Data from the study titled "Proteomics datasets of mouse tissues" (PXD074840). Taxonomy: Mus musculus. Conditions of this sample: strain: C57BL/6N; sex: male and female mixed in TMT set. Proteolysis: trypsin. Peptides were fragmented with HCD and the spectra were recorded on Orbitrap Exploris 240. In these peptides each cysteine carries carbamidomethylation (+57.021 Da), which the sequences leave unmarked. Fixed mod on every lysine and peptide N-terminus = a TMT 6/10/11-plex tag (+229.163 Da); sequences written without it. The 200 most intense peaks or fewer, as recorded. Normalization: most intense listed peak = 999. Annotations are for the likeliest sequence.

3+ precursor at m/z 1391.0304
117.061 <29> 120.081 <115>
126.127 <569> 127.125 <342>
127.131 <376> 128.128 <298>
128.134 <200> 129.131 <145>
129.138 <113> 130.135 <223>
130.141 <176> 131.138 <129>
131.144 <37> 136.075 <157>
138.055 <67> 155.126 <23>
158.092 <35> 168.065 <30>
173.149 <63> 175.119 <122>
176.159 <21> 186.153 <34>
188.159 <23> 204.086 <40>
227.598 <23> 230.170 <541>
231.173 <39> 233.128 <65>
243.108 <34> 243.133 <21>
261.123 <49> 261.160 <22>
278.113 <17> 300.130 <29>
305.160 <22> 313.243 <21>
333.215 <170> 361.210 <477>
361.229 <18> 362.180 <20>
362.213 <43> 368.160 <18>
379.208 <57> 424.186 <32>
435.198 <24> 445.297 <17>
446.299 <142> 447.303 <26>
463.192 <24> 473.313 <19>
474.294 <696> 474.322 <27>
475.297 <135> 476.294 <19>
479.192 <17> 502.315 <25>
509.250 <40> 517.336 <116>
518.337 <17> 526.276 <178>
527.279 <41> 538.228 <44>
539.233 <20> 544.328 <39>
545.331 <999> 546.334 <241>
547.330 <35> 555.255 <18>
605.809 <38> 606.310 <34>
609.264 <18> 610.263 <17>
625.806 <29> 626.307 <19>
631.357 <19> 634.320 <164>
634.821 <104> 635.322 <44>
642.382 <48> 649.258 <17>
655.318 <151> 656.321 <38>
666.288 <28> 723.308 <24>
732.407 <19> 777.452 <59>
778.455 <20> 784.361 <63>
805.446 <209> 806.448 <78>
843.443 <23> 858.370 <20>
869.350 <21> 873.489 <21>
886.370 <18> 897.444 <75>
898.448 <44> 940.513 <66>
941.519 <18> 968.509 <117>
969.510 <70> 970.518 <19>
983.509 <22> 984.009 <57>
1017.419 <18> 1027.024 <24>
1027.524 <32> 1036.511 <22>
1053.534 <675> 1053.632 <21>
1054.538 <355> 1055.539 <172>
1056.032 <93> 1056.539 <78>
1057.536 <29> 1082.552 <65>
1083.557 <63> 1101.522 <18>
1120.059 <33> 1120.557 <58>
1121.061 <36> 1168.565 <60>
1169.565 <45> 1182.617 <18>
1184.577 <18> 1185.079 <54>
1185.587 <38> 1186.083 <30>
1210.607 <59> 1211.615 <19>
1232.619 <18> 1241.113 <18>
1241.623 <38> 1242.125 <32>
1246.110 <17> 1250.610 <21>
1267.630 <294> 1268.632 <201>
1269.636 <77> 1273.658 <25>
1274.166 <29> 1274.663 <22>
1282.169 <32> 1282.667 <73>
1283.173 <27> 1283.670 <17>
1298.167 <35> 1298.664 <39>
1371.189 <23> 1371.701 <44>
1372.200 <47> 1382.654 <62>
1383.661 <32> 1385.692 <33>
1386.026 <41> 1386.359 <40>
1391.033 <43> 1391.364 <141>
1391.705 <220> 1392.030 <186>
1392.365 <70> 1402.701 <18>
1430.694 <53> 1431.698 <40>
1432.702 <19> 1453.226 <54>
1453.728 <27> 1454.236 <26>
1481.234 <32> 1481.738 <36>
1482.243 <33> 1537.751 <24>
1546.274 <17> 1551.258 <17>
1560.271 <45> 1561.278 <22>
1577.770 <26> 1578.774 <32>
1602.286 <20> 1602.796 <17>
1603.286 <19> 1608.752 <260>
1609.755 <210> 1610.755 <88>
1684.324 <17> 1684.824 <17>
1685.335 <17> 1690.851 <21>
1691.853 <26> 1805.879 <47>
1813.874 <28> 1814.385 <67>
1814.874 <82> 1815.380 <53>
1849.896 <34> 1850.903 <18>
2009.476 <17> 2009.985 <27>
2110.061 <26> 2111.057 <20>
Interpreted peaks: {"175.119": "y_1", "379.208": "y_3", "526.276": "y_4", "655.318": "y_5", "784.361": "y_6", "897.444": "y_7", "1053.534": "y_9", "1168.565": "y_10", "634.320": "y_11^2", "1382.654": "y_12", "1608.752": "y_14", "983.509": "y_15^2", "1027.024": "y_16^2", "2110.061": "y_17", "1120.059": "y_18^2", "1184.577": "y_19^2", "1241.113": "y_20^2", "1371.189": "y_22^2", "1481.234": "y_24^2", "1602.286": "y_26^2", "1813.874": "y_29^2", "361.210": "b_1", "474.294": "b_2", "545.331": "b_3", "642.382": "b_4", "805.446": "b_5", "968.509": "b_6", "1082.552": "b_7", "1210.607": "b_8", "1267.630": "b_9", "1430.694": "b_10", "1577.770": "b_11", "1690.851": "b_12", "1282.169": "b_18^2", "158.092": "y_1-NH3", "305.160": "y_2-NH3", "362.180": "y_3-NH3", "509.250": "y_4-NH3", "1036.511": "y_9-NH3", "625.806": "y_11-NH3^2", "1250.610": "b_9-NH3", "1273.658": "b_18-NH3^2", "1551.258": "b_23-NH3^2", "333.215": "a_1", "446.299": "a_2", "517.336": "a_3", "777.452": "a_5", "940.513": "a_6", "1182.617": "a_8", "1402.701": "a_10", "1391.033": "precursor^3", "233.128": "int. PY-CO", "243.108": "int. NQ", "243.133": "int. IE", "261.123": "int. PY", "261.160": "int. FL", "278.113": "int. YN", "300.130": "int. NQG", "368.160": "int. GYF", "424.186": "int. PYY", "445.297": "int. SK", "463.192": "int. YNQG", "502.315": "int. GSK", "538.228": "int. PYYN", "631.357": "int. EGSK", "666.288": "int. PYYNQ", "723.308": "int. PYYNQG", "120.081": "imm F", "136.075": "imm Y", "230.170": "whole tag", "126.127": "reporter", "127.125": "reporter", "127.131": "reporter", "128.128": "reporter", "128.134": "reporter", "129.131": "reporter", "129.138": "reporter", "130.135": "reporter", "130.141": "reporter", "131.138": "reporter", "131.144": "reporter", "231.173": "whole tag+i", "362.213": "b_1+i", "447.303": "a_2+i", "475.297": "b_2+i", "518.337": "a_3+i", "527.279": "y_4+i", "539.233": "int. PYYN+i", "546.334": "b_3+i", "626.307": "y_11-NH3^2+i", "634.821": "y_11^2+i", "635.322": "y_11^2+2i", "656.321": "y_5+i", "778.455": "a_5+i", "806.448": "b_5+i", "898.448": "y_7+i", "941.519": "a_6+i", "969.510": "b_6+i", "970.518": "b_6+2i", "1027.524": "y_16^2+i", "1054.538": "y_9+i", "1055.539": "y_9+2i", "1056.539": "y_9+3i", "1083.557": "b_7+i", "1120.557": "y_18^2+i", "1121.061": "y_18^2+2i", "1169.565": "y_10+i", "1211.615": "b_8+i", "1241.623": "y_20^2+i", "1242.125": "y_20^2+2i", "1268.632": "b_9+i", "1269.636": "b_9+2i", "1274.166": "b_18-NH3^2+i", "1274.663": "b_18-NH3^2+2i", "1282.667": "b_18^2+i", "1283.173": "b_18^2+2i", "1283.670": "b_18^2+3i", "1371.701": "y_22^2+i", "1372.200": "y_22^2+2i", "1383.661": "y_12+i", "1391.364": "precursor^3+i", "1391.705": "precursor^3+2i", "1392.030": "precursor^3+3i", "1431.698": "b_10+i", "1432.702": "b_10+2i", "1481.738": "y_24^2+i", "1482.243": "y_24^2+2i", "1578.774": "b_11+i", "1602.796": "y_26^2+i", "1603.286": "y_26^2+2i", "1609.755": "y_14+i", "1610.755": "y_14+2i", "1691.853": "b_12+i", "1814.385": "y_29^2+i", "1814.874": "y_29^2+2i", "1815.380": "y_29^2+3i", "2111.057": "y_17+i"}
Candidates: {"MLAPYYNQGYFLIEEGSKPEDVDGVLEEFGFR": "secure"}
Mods: only the fixed ones
Calculated monoisotopic mass: 4170.0702 Da
Intensity explained: 88%
Cleavages seen: 28 of 31
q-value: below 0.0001
Protein match: Peroxisomal bifunctional enzyme (Ehhadh, Q9DBM2)